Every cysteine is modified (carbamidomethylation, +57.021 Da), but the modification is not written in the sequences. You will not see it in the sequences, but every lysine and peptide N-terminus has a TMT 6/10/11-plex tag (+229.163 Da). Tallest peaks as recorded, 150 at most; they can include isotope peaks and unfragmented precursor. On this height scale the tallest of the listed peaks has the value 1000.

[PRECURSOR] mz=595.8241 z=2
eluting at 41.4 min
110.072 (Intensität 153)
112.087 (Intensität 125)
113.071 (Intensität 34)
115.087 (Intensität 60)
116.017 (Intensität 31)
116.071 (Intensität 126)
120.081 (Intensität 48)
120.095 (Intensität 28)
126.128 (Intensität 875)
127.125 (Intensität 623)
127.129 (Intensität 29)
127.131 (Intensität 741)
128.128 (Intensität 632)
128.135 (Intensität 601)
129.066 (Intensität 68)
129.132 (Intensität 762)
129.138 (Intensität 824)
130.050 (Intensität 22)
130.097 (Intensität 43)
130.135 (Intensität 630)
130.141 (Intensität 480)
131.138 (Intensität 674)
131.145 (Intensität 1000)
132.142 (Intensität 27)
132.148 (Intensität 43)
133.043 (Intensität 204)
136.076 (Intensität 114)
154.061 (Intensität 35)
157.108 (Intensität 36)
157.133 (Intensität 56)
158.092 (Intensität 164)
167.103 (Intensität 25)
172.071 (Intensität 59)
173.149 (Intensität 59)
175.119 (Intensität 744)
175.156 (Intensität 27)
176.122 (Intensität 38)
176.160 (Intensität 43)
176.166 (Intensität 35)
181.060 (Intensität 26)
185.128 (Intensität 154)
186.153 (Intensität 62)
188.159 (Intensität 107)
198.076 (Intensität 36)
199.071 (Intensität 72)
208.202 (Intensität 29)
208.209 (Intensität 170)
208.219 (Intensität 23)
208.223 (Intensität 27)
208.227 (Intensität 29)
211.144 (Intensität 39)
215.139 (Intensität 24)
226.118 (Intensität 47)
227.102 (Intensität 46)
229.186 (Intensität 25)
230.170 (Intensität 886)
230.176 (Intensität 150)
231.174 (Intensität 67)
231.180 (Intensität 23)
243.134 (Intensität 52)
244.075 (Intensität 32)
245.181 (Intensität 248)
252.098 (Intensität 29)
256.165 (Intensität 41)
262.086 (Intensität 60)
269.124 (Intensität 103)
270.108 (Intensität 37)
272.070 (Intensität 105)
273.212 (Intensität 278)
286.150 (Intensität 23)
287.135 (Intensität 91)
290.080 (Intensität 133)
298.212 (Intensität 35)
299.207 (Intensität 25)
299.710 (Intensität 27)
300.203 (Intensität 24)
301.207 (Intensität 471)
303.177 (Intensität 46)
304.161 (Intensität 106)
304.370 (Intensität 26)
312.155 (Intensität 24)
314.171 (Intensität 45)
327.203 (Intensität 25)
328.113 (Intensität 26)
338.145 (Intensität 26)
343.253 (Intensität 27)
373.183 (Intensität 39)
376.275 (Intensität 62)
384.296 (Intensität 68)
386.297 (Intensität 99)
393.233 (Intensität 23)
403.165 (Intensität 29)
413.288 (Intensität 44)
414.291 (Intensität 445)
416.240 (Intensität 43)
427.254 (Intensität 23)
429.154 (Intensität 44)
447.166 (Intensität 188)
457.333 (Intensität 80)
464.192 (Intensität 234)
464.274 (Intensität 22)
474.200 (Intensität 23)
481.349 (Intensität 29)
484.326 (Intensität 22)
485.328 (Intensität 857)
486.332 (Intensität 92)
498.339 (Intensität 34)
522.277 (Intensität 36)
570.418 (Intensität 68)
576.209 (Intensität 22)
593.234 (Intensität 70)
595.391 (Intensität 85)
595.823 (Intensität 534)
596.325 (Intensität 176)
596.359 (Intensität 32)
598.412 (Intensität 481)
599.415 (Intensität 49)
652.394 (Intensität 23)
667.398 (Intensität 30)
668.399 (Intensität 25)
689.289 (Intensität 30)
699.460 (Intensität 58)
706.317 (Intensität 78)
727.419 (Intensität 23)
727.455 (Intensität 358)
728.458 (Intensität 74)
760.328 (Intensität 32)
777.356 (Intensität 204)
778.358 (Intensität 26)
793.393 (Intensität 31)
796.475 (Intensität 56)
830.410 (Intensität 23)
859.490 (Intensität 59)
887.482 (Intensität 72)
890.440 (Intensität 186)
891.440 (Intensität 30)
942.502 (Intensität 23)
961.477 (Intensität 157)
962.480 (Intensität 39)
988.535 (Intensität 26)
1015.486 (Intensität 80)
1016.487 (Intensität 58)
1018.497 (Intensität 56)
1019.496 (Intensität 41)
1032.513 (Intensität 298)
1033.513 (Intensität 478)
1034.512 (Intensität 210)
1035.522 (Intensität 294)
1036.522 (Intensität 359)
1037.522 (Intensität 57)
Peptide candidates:
  ALALECER | 99%
PTMs: only the fixed ones; Molecular formula: C47[13C]4H88N13[15N]O16S; Theoretical neutral mass: 1189.6328 Da; Error: +0.7 ppm; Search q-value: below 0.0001; Taxon: Homo sapiens; Residues whose order the peaks leave open: none
Assignments: imm R-NH3 = 112.09, tag reporter = 126.13, tag reporter = 127.13, tag reporter = 127.13, tag reporter = 127.13, tag reporter = 128.13, tag reporter = 128.14, tag reporter = 129.13, tag reporter = 129.14, tag reporter = 130.14, tag reporter = 130.14, tag reporter = 131.14, tag reporter = 131.15, tag reporter iso1 = 132.14, tag reporter iso1 = 132.15, imm C(cam) = 133.04, y1-H2O = 157.11, int(LA-CO) = 157.13, y1-NH3 = 158.09, y1 = 175.12, y1 iso1 = 176.12, int(LA) = 185.13, int(LE-CO) = 215.14, tag ion = 230.17, tag ion iso1 = 231.17, int(LE) = 243.13, int(EC-CO) = 262.09, int(EC-H2O) = 272.07, a1 = 273.21, y2-H2O = 286.15, y2-NH3 = 287.14, int(EC) = 290.08, int(LAL) = 298.21, b1 = 301.21, y2 = 304.16, int(ALE) = 314.17, a2 = 386.30, int(LEC) = 403.17, b2 = 414.29, int(LALE) = 427.25, y3-NH3 = 447.17, a3 = 457.33, y3 = 464.19, int(ALEC) = 474.20, b3 = 485.33, b3 iso1 = 486.33, a4 = 570.42, y4-NH3 = 576.21, y4 = 593.23, precursor++ = 595.82, precursor++ iso1 = 596.33, b4 = 598.41, b4 iso1 = 599.42, y5-NH3 = 689.29, a5 = 699.46, y5 = 706.32, b5 = 727.46, b5 iso1 = 728.46, y6-NH3 = 760.33, y6 = 777.36, y6 iso1 = 778.36, a6 = 859.49, b6 = 887.48, y7 = 890.44, y7 iso1 = 891.44

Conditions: The specimen is from Homo sapiens. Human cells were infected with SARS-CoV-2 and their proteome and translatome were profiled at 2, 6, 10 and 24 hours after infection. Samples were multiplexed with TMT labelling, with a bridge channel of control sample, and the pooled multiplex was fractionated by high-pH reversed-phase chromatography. Conditions of this sample: run type: fraction series; material: cells; fraction: 2. Cleaved with trypsin. The measurements used Q Exactive HF as the mass spectrometer and HCD for fragmentation.